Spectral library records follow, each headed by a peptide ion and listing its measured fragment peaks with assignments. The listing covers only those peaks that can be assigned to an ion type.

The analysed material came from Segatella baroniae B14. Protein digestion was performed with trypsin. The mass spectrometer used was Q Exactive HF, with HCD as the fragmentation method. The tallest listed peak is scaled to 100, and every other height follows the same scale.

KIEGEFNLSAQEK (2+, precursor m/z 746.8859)
<pre>
129.102 | 100 <y1-H2O+>
1251.586 | 71 <y11+>
1122.544 | 37 <y10+>
562.284 | 30 <y5+>
1364.670 | 26 <y12+>
936.478 | 24 <y8+>
475.251 | 19 <y4+>
738.376 | 18 <precursor-NH3++>
789.411 | 16 <y7+>
258.145 | 14 <y2-H2O+>
1233.575 | 13 <y11-H2O+>
147.113 | 13 <y1+>
276.155 | 13 <y2+>
675.368 | 13 <y6+>
242.186 | 12 <b2+>
1089.549 | 11 <b10+>
387.188 | 11 <y3-NH3+>
371.229 | 10 <b3+>
404.214 | 10 <y3+>
931.492 | 10 <b8+>
386.203 | 9 <y3-H2O+>
818.406 | 8 <b7+>
353.218 | 8 <b3-H2O+>
1065.523 | 8 <y9+>
737.881 | 8 <precursor-H2O++>
130.087 | 7 <y1-NH3+>
1217.615 | 7 <b11+>
1346.664 | 7 <b12+>
224.176 | 7 <b2-H2O+>
557.295 | 7 <b5+>
1018.520 | 7 <b9+>
704.363 | 5 <b6+>
1105.509 | 4 <y10-NH3+>
214.191 | 4 <a2+>
</pre>
Confidence: very strong